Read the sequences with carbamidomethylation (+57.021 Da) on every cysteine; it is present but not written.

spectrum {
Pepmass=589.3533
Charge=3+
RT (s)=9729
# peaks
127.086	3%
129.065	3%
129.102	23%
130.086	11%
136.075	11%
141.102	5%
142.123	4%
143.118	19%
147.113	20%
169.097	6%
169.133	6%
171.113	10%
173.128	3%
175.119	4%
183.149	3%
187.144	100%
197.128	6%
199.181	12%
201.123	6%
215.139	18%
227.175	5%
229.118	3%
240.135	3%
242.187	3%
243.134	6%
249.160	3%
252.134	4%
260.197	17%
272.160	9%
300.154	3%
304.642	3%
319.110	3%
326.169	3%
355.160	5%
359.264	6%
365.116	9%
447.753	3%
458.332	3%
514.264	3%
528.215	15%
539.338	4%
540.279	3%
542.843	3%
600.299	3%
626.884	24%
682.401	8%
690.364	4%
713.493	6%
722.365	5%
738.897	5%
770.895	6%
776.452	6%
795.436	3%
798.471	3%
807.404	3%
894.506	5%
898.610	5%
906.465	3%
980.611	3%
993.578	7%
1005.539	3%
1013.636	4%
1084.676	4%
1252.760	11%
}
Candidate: TIGIEPAADGKGVVVVLK, 0.99
Modified residues: none
Calculated mass: 1765.0349 Da
Mass error: +1.8 ppm
Bonds covered: 11 of 17
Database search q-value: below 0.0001
Protein match: Large ribosomal subunit protein eL28 (rpl28, A0A286YBP4)
Location: 62-79
Observed mass: 1765.038 Da
Stretches of unproven order: T1-I2, I4-E5, P6-A7, G10-K11, G12-V14
Identified fragments: 129.102 y1-H2O, 130.086 y1-NH3, 141.102 internal PA-CO, 143.118 internal IG-CO, 147.113 y1, 169.097 internal PA, 171.113 internal IG, 187.144 a2, 197.128 b2-H2O, 215.139 b2, 240.135 internal PAA, 242.187 y2-H2O, 243.134 internal IE, 260.197 y2, 272.160 b3, 300.154 internal GIE, 355.160 internal PAAD, 359.264 y3, 458.332 y4, 540.279 internal PAADGK, 542.843 y11++, 626.884 y13++, 682.401 y14-H2O++, 713.493 y7, 776.452 y16++, 898.610 y9, 1013.636 y10, 1084.676 y11, 1252.760 y13

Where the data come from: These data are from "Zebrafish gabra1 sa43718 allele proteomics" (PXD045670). The sample comes from Danio rerio. Conditions of this sample: material: whole brain homogenate. Protease: trypsin. Instrument | Q Exactive.